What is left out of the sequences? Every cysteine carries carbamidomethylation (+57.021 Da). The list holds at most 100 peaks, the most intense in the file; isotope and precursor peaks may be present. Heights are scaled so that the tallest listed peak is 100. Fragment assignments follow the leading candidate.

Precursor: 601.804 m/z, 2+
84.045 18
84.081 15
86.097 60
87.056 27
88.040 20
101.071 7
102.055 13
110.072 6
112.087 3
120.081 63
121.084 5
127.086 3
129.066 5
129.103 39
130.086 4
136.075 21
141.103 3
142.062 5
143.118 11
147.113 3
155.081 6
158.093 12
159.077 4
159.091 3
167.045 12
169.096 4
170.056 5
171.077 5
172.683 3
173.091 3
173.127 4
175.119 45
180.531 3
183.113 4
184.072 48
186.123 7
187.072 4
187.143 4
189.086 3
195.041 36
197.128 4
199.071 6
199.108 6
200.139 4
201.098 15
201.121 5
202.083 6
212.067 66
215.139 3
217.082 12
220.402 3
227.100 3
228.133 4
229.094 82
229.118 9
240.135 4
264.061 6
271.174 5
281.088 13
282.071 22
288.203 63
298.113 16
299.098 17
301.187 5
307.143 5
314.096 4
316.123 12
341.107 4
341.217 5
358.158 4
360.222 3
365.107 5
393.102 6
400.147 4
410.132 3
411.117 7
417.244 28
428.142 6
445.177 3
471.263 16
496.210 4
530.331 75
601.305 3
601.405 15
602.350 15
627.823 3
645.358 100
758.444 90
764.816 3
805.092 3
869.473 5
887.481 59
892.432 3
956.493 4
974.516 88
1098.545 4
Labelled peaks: 175.119 [y1 +R], 288.203 [y2 +L], 417.244 [y3 +E], 530.331 [y4 +I], 645.358 [y5 +D], 758.444 [y6 +I], 887.481 [y7 +E], 974.516 [y8 +S], 229.094 [b2 +NN], 316.123 [b3 +S], 158.093 [y1-17], 271.174 [y2-17], 869.473 [y7-18], 212.067 [b2-17], 298.113 [b3-18], 299.098 [b3-17], 428.142 [b4-17], 87.056 [a1], 201.098 [a2], 184.072 [int NS-18], 189.086 [int SE-28], 199.071 [int SE-18], 202.083 [int NS], 217.082 [int SE], 229.118 [int ID], 358.158 [int EID], 84.045 [immonium E-18], 86.097 [immonium L/I], 88.040 [immonium D], 102.055 [immonium E], 112.087 [immonium R-17]
Top candidate: NNSEIDIELR
Assignment confidence: 99%
Elemental formula: C49H83N15O20 | Explained intensity: 67% | Bond coverage: 8 of 9 | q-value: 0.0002 | Observed mass: 1201.593 Da

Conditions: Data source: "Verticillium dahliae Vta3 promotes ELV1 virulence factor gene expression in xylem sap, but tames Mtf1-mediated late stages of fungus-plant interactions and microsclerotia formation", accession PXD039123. The origin of the sample is Verticillium dahliae JR2. Protease used: trypsin. Measured on Q Exactive HF. The peak lists were processed by MaxQuant, which moves fragments of known charge to their 1+ m/z.